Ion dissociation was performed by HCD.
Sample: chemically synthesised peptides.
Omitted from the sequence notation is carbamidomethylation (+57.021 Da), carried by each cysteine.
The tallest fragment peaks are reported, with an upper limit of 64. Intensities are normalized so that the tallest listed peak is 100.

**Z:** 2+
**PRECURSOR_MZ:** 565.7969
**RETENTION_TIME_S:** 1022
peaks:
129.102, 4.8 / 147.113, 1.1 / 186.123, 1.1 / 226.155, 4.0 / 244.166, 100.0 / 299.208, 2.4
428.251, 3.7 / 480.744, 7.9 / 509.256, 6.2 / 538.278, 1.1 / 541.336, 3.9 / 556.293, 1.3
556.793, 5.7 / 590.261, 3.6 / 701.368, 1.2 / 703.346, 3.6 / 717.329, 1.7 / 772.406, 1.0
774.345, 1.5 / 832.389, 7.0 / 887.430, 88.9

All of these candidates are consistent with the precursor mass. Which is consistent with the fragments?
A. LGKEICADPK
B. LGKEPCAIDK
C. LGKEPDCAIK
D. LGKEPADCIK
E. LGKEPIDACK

A, which is LGKEICADPK. Matching b and y ions: 13 for A, 7 for B, 7 for C, 7 for D and 7 for E.

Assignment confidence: almost certain, 99%
Assignments: y1-H2O = 129.102 | y1 = 147.113 | internal GK = 186.123 | y2-H2O = 226.155 | y2 = 244.166 | b3 = 299.208 | b4 = 428.251 | y8(2+) = 480.744 | y9(2+) = 509.256 | b5 = 541.336 | precursor-H2O(2+) = 556.793 | y5 = 590.261 | b6 = 701.368 | y6 = 703.346 | b7 = 772.406 | y7 = 832.389 | b8 = 887.430